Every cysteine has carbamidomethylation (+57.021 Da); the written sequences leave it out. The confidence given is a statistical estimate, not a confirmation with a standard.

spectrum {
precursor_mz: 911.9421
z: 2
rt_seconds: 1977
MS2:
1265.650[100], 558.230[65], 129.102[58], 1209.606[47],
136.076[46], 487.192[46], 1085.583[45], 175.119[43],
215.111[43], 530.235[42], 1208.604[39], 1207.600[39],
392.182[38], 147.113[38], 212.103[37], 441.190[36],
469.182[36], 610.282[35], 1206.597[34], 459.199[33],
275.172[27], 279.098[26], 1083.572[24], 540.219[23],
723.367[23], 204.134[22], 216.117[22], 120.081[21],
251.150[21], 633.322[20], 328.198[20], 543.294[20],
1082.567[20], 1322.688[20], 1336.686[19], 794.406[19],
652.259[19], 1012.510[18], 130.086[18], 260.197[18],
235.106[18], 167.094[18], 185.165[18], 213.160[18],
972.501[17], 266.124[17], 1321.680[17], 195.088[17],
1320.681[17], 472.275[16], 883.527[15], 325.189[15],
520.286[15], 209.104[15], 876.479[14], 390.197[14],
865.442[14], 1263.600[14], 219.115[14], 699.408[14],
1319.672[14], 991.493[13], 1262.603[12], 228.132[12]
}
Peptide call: EYGHAPGVFAALGYDAGK, 99%
Modifications: none; Chemical formula: C84H119N21O25; Bonds covered: 11 of 17; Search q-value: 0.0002; Precursor neutral mass: 1821.870 Da
Matched peaks:
| m/z | ion |
|---|---|
| 147.113 | y1 +K |
| 204.134 | y2 +G |
| 275.172 | y3 +A |
| 390.197 | y4 +D |
| 610.282 | y6 +GY |
| 723.367 | y7 +L |
| 794.406 | y8 +A |
| 865.442 | y9 +A |
| 1012.510 | y10 +F |
| 1265.650 | y13 +PGV |
| 1336.686 | y14 +A |
| 487.192 | b4 |
| 558.230 | b5 +A |
| 129.102 | y1-H2O |
| 130.086 | y1-NH3 |
| 1319.672 | y14-NH3 |
| 469.182 | b4-H2O |
| 540.219 | b5-H2O |
| 459.199 | a4 |
| 530.235 | a5 |
| 266.124 | int GHA |
| 325.189 | int APGV |
| 543.294 | int PGVFAA |
| 120.081 | Imm-F |
| 136.076 | Imm-Y |
| 1320.681 | y14-NH3 iso1 |
| 1321.680 | y14-NH3 iso2 |
| 1322.688 | y14-NH3 iso3 |

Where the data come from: Enzyme: trypsin. Spectra were acquired by HCD fragmentation; the instrument was Q Exactive HF.